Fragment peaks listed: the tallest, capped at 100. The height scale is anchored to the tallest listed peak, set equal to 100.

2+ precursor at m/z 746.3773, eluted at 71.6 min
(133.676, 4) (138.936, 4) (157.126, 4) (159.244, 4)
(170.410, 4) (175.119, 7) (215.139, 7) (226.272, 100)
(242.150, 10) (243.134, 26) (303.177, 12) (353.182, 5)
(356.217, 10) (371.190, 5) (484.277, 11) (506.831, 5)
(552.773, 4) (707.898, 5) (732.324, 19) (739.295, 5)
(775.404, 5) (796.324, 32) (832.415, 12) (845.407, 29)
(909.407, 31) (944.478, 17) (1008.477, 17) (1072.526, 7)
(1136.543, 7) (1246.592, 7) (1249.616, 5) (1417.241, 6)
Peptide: LELQVLGSSM(ox)DQR (99%)
Chemical formula: C61H106N18O23S; Intensity explained: 56%; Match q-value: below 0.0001; Source protein: Uncharacterized protein (CHLRE_18g749797v5, A0A2K3CNK3); Protein's organism: Chlamydomonas reinhardtii; Neutral mass: 1490.740 Da; Order taken from the database: L1-E2, G7-D11
Peaks accounted for: 175.119 (y1), 215.139 (a2), 243.134 (b2), 303.177 (y2), 353.182 (int ELQ-H2O), 356.217 (b3), 371.190 (int ELQ), 484.277 (b4), 732.324 (y7-CH4SO), 796.324 (y7), 845.407 (y8-CH4SO), 909.407 (y8), 944.478 (y9-CH4SO), 1008.477 (y9), 1136.543 (y10), 1249.616 (y11)

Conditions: The study covers Synechocystis sp. PCC 6803 and Chlamydomonas reinhardtii. Proteins were subjected to digestion with trypsin. Precursors were fragmented using HCD.